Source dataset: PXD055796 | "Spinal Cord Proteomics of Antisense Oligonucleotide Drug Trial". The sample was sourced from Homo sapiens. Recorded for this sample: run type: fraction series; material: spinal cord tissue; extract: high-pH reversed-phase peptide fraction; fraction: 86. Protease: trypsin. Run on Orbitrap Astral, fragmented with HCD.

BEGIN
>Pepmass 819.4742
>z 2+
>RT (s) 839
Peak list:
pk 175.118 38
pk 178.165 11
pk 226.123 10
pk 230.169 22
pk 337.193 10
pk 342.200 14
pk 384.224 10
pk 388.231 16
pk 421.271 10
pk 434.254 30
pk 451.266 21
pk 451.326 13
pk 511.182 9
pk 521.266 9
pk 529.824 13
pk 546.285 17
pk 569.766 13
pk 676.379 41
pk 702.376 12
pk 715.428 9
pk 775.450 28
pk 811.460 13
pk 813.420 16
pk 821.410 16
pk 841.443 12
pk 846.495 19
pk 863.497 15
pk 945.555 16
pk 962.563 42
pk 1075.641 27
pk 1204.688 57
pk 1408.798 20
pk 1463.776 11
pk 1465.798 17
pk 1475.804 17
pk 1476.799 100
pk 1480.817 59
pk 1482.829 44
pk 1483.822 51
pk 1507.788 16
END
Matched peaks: 175.118 [y1 +R], 451.266 [y3 +LY], 863.497 [y7], 962.563 [y8 +V], 1075.641 [y9 +L], 1204.688 [y10 +E], 434.254 [b1 +(+304.21)-E], 676.379 [b3 +EL], 775.450 [b4 +V], 846.495 [b5 +A], 945.555 [b6 +V], 342.200 [internal ELV]
ID: (+304.21)-EELVAVLELYR
Confidence in the match: 0.99
Chemical formula: C69[13C]7H125N15[15N]2O22; Monoisotopic mass: 1636.9361 Da; Cleavages seen: 8 of 10; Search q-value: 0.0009; From protein: Two pore channel protein 1 (TPCN1, Q9ULQ1); Position in protein: 718-728; Observed mass: 1636.934 Da; Stretches of unproven order: L7-E8, L9-Y10